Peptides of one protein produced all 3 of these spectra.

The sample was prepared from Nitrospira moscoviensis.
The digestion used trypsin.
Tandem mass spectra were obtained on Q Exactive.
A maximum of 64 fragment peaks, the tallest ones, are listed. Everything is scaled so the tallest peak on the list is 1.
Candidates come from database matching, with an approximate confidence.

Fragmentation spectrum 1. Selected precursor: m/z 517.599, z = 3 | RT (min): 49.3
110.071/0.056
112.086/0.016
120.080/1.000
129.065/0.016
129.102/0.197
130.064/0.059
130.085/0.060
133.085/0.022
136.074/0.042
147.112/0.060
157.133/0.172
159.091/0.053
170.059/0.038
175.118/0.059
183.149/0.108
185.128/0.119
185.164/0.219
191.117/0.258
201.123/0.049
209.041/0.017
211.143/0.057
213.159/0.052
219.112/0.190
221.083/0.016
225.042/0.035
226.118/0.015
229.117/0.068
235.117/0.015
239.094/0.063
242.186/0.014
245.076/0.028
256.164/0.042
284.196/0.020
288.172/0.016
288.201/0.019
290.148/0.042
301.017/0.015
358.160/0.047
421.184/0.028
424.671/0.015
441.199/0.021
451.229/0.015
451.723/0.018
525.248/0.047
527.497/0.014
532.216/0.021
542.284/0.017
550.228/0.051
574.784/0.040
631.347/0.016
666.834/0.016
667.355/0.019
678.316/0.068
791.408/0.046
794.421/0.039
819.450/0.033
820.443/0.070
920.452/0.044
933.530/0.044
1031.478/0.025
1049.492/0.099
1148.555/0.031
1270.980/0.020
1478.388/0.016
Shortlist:
1. FAAIVEEIKEC(cam)NK	very high
Matched peaks:
110.071/0.056 [?]
112.086/0.016 [?]
120.080/1.000 [immonium F]
129.065/0.016 [?]
129.102/0.197 [y1-H2O]
130.064/0.059 [?]
130.085/0.060 [y1-NH3]
133.085/0.022 [?]
136.074/0.042 [?]
147.112/0.060 [y1]
157.133/0.172 [AI-CO internal]
159.091/0.053 [?]
170.059/0.038 [?]
175.118/0.059 [?]
183.149/0.108 [?]
185.128/0.119 [AI internal]
185.164/0.219 [IV-CO internal]
191.117/0.258 [a2]
201.123/0.049 [VE-CO internal]
209.041/0.017 [?]
211.143/0.057 [?]
213.159/0.052 [IV internal]
219.112/0.190 [b2]
221.083/0.016 [?]
225.042/0.035 [?]
226.118/0.015 [?]
229.117/0.068 [VE internal]
235.117/0.015 [?]
239.094/0.063 [?]
242.186/0.014 [IK internal]
245.076/0.028 [?]
256.164/0.042 [AAI internal]
284.196/0.020 [AIV internal]
288.172/0.016 [?]
288.201/0.019 [?]
290.148/0.042 [b3]
301.017/0.015 [?]
358.160/0.047 [VEE internal]
421.184/0.028 [y3]
424.671/0.015 [?]
441.199/0.021 [?]
451.229/0.015 [?]
451.723/0.018 [y7-H2O^2]
525.248/0.047 [y8^2]
527.497/0.014 [?]
532.216/0.021 [y4-H2O]
542.284/0.017 [?]
550.228/0.051 [y4]
574.784/0.040 [y9^2]
631.347/0.016 [b6]
666.834/0.016 [y11^2]
667.355/0.019 [?]
678.316/0.068 [y5]
791.408/0.046 [y6]
794.421/0.039 [?]
819.450/0.033 [?]
820.443/0.070 [?]
920.452/0.044 [y7]
933.530/0.044 [?]
1031.478/0.025 [y8-H2O]
1049.492/0.099 [y8]
1148.555/0.031 [y9]
1270.980/0.020 [?]
1478.388/0.016 [?]

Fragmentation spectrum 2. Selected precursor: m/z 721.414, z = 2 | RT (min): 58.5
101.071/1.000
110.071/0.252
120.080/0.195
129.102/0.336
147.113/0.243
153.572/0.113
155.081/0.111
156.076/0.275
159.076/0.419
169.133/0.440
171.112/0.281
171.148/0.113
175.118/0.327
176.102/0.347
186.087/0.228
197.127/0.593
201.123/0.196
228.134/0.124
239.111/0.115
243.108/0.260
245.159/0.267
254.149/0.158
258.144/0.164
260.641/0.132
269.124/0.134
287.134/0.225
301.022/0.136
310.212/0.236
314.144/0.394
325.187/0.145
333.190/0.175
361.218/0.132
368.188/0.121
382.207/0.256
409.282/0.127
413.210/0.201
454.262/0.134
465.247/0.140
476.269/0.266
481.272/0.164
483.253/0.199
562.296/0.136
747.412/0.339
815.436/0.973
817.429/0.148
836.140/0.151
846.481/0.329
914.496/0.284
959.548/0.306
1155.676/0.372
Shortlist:
1. TGQPVLVGTISIEK	very high
Matched peaks:
101.071/1.000 [immonium Q]
110.071/0.252 [?]
120.080/0.195 [?]
129.102/0.336 [y1-H2O]
147.113/0.243 [y1]
153.572/0.113 [?]
155.081/0.111 [?]
156.076/0.275 [?]
159.076/0.419 [b2]
169.133/0.440 [?]
171.112/0.281 [?]
171.148/0.113 [?]
175.118/0.327 [?]
176.102/0.347 [?]
186.087/0.228 [?]
197.127/0.593 [?]
201.123/0.196 [?]
228.134/0.124 [?]
239.111/0.115 [?]
243.108/0.260 [?]
245.159/0.267 [?]
254.149/0.158 [?]
258.144/0.164 [y2-H2O]
260.641/0.132 [?]
269.124/0.134 [b3-H2O]
287.134/0.225 [b3]
301.022/0.136 [?]
310.212/0.236 [PVL internal]
314.144/0.394 [?]
325.187/0.145 [QPV internal]
333.190/0.175 [?]
361.218/0.132 [?]
368.188/0.121 [?]
382.207/0.256 [GQPV internal]
409.282/0.127 [?]
413.210/0.201 [?]
454.262/0.134 [?]
465.247/0.140 [b5-H2O]
476.269/0.266 [y4]
481.272/0.164 [?]
483.253/0.199 [b5]
562.296/0.136 [?]
747.412/0.339 [y7]
815.436/0.973 [?]
817.429/0.148 [?]
836.140/0.151 [?]
846.481/0.329 [y8]
914.496/0.284 [?]
959.548/0.306 [?]
1155.676/0.372 [y11]

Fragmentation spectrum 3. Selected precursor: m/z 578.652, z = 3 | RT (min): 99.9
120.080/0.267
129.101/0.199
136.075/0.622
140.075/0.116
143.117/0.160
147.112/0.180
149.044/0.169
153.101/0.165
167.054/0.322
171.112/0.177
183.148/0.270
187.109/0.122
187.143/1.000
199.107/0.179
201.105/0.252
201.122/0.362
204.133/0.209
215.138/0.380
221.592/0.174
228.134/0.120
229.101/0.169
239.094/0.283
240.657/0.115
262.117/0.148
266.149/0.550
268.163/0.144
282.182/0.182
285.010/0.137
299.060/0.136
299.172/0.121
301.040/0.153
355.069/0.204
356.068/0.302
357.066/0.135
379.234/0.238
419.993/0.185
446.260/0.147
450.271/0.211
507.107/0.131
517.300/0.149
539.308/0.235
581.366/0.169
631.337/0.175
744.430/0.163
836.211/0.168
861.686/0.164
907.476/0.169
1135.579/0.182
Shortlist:
1. TLVATLPMYLNALEGK	very high
Matched peaks:
120.080/0.267 [?]
129.101/0.199 [y1-H2O]
136.075/0.622 [immonium Y]
140.075/0.116 [?]
143.117/0.160 [?]
147.112/0.180 [y1]
149.044/0.169 [?]
153.101/0.165 [?]
167.054/0.322 [?]
171.112/0.177 [?]
183.148/0.270 [?]
187.109/0.122 [y2-NH3]
187.143/1.000 [a2]
199.107/0.179 [?]
201.105/0.252 [?]
201.122/0.362 [?]
204.133/0.209 [y2]
215.138/0.380 [b2]
221.592/0.174 [?]
228.134/0.120 [?]
229.101/0.169 [?]
239.094/0.283 [?]
240.657/0.115 [?]
262.117/0.148 [?]
266.149/0.550 [?]
268.163/0.144 [?]
282.182/0.182 [?]
285.010/0.137 [?]
299.060/0.136 [?]
299.172/0.121 [LNA internal]
301.040/0.153 [?]
355.069/0.204 [?]
356.068/0.302 [?]
357.066/0.135 [?]
379.234/0.238 [?]
419.993/0.185 [?]
446.260/0.147 [y4]
450.271/0.211 [?]
507.107/0.131 [?]
517.300/0.149 [y5]
539.308/0.235 [?]
581.366/0.169 [b6-H2O]
631.337/0.175 [y6]
744.430/0.163 [y7]
836.211/0.168 [?]
861.686/0.164 [?]
907.476/0.169 [y8]
1135.579/0.182 [y10]

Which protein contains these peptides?
Protein translocase subunit SecA (secA, A0A0K2G7Q5).

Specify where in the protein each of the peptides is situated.
TLVATLPMYLNALEGK (109-124), FAAIVEEIKECNK (436-448), TGQPVLVGTISIEK (449-462).

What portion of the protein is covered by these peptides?
The peptides cover 43 of the 907 residues, i.e. 5%.